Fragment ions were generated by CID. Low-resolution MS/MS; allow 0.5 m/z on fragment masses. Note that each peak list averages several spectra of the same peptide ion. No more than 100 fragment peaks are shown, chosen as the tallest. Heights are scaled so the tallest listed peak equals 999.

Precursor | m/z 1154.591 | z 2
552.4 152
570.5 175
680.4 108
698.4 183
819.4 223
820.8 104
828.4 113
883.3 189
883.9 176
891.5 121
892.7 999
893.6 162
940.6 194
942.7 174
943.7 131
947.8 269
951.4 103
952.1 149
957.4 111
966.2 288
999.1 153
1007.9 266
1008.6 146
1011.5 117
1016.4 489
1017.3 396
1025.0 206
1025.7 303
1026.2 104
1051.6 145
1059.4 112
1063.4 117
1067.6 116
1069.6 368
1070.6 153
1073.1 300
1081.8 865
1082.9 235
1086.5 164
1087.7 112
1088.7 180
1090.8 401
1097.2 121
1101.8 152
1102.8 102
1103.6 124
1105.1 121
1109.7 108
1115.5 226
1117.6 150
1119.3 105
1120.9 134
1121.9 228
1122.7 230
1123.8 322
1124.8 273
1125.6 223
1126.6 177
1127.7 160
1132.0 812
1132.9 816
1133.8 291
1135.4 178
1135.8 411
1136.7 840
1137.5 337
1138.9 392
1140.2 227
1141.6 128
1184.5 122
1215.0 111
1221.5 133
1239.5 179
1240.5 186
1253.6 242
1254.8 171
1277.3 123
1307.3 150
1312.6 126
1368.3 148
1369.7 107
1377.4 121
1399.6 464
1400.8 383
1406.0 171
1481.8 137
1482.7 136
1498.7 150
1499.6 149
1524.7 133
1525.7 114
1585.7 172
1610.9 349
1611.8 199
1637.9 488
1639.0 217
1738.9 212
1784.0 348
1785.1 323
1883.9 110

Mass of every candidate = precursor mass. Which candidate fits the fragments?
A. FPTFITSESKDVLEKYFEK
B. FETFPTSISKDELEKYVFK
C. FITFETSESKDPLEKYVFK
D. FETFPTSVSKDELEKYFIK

Answer: D

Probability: 0.99
Peaks accounted for: y4-H2O = 552.4, y4 = 570.5, y5-H2O = 680.4, y5 = 698.4, b8-H2O = 891.5, y15++ = 892.7, y7 = 940.6, y16++ = 966.2, y8-H2O = 1051.6, y8 = 1069.6, y8 13C = 1070.6, y9 = 1184.5, b11 = 1239.5, y10 = 1312.6, y11 = 1399.6, b13 = 1481.8, b13 13C = 1482.7, y12 = 1498.7, y12 13C = 1499.6, y13 = 1585.7, b14 = 1610.9, b14 13C = 1611.8, b15 = 1738.9, y15 = 1784.0, y15 13C = 1785.1, b16-H2O = 1883.9